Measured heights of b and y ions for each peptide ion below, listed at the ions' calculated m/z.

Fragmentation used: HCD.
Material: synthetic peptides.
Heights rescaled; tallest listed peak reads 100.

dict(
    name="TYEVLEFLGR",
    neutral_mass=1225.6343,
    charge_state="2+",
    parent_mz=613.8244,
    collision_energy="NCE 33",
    peaks={
    175.119: (6, "y1"),
    232.140: (10, "y2"),
    265.118: (56, "b2"),
    345.224: (8, "y3"),
    394.161: (42, "b3"),
    492.293: (28, "y4"),
    493.229: (6, "b4"),
    606.313: (2, "b5"),
    621.336: (49, "y5"),
    734.420: (85, "y6"),
    833.488: (63, "y7"),
    962.531: (100, "y8"),
    1125.594: (2, "y9")
}
)

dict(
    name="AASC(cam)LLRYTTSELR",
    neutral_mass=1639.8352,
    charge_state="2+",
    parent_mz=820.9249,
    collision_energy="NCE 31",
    peaks={
    175.119: (32, "y1"),
    288.203: (100, "y2"),
    390.144: (5, "b4"),
    503.228: (9, "b5"),
    504.278: (4, "y4"),
    605.325: (5, "y5"),
    616.312: (5, "b6"),
    706.373: (14, "y6"),
    749.888: (5, "y12^2"),
    772.413: (9, "b7"),
    869.436: (22, "y7"),
    935.477: (4, "b8"),
    1036.524: (4, "b9"),
    1137.572: (6, "b10"),
    1224.604: (9, "b11"),
    1353.647: (74, "b12"),
    1466.731: (15, "b13")
}
)

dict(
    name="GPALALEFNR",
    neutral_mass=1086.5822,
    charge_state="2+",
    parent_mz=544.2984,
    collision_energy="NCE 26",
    peaks={
    155.081: (16, "b2"),
    175.119: (2, "y1"),
    226.119: (43, "b3"),
    289.162: (3, "y2"),
    339.203: (17, "b4"),
    410.240: (17, "b5"),
    431.743: (1, "y7^2"),
    436.230: (14, "y3"),
    515.788: (6, "y9^2"),
    523.324: (7, "b6"),
    565.273: (31, "y4"),
    652.366: (3, "b7"),
    678.357: (61, "y5"),
    749.394: (100, "y6"),
    862.478: (32, "y7"),
    933.515: (21, "y8")
}
)